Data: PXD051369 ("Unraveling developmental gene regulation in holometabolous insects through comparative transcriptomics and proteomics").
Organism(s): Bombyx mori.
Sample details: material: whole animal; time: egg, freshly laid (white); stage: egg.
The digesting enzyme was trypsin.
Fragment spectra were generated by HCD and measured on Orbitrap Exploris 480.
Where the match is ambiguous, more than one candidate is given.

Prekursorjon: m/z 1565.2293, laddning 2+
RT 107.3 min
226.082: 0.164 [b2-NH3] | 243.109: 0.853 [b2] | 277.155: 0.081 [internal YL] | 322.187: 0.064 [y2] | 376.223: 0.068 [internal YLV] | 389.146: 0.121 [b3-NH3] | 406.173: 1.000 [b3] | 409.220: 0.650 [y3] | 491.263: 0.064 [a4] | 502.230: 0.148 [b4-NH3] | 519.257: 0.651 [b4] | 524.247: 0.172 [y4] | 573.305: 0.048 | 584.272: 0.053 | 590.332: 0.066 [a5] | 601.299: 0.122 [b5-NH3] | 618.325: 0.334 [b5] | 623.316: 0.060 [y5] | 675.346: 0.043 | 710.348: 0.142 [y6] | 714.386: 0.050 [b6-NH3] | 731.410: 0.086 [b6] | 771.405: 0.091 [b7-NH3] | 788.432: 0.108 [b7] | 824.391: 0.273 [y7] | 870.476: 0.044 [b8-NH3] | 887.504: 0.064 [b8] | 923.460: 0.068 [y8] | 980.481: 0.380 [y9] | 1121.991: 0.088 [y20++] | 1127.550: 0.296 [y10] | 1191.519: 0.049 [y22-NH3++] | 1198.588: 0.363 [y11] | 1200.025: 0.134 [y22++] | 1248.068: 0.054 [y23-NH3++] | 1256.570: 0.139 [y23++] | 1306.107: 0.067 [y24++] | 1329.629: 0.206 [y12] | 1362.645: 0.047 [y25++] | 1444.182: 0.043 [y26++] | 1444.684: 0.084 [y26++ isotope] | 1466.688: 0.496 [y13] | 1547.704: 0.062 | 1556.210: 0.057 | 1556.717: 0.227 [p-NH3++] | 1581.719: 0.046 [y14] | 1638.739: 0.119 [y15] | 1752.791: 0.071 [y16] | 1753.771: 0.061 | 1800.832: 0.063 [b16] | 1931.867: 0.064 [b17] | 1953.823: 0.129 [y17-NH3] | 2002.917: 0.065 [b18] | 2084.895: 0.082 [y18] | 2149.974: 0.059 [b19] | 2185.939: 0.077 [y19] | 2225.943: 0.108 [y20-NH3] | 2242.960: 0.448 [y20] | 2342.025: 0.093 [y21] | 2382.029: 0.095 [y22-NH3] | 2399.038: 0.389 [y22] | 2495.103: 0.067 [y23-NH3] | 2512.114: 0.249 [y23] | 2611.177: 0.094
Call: NQYLVLGVGTNW[Dioxidation]NGDHMAFGVNSVDSFR - 90%
Mods: dioxidation on W12
Formula: C137H201N39O44S
Calculated mass: 3128.4410 Da
Bond coverage: 24 of 27
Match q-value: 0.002
Order not shown by the fragments: N1-Q2, N11-W12, F27-R28